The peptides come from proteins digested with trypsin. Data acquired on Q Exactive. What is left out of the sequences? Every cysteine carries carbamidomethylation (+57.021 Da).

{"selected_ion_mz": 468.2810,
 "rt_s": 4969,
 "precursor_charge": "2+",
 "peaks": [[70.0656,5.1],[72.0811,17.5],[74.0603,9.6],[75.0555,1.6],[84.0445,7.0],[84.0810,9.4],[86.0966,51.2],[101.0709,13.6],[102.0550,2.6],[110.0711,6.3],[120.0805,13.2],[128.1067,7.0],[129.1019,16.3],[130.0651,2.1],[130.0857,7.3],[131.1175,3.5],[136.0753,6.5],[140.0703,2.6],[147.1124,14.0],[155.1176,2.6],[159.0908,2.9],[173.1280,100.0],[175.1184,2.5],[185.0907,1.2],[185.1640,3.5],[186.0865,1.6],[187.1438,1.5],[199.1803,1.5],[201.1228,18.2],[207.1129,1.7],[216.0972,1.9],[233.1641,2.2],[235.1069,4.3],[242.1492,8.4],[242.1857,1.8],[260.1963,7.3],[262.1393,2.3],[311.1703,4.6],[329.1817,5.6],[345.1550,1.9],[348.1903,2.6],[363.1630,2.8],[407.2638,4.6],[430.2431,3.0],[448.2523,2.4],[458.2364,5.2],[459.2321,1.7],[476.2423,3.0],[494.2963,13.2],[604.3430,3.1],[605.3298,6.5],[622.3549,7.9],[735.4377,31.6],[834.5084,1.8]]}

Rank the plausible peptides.
TVLQSFLK
Probability: 90%
Lower-ranked matches: SIQFISLK 5%

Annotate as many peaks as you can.
173.13: a2 | 86.10: imm L/I | 735.44: y6 | 201.12: b2 | 72.08: imm V | 129.10: y1-H2O | 147.11: y1 | 101.07: imm Q | 494.30: y4 | 120.08: imm F | 74.06: a1 | 84.08: imm K-NH3 | 242.15: int(LQ) | 622.35: y5 | 130.09: y1-NH3 | 260.20: y2 | 84.04: imm Q-NH3 | 605.33: y5-NH3 | 329.18: int(LQS) | 407.26: y3 | 311.17: int(LQS-H2O) | 235.11: int(SF) | 604.34: y5-H2O | 363.16: int(QSF) | 348.19: int(SFL) | 216.10: int(QS) | 345.16: int(QSF-H2O) | 242.19: y2-H2O | 834.51: y7 | 207.11: int(SF-CO)

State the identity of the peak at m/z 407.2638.
m/z 407.2638 = y3; the last 3 residues (FLK), charge 1+.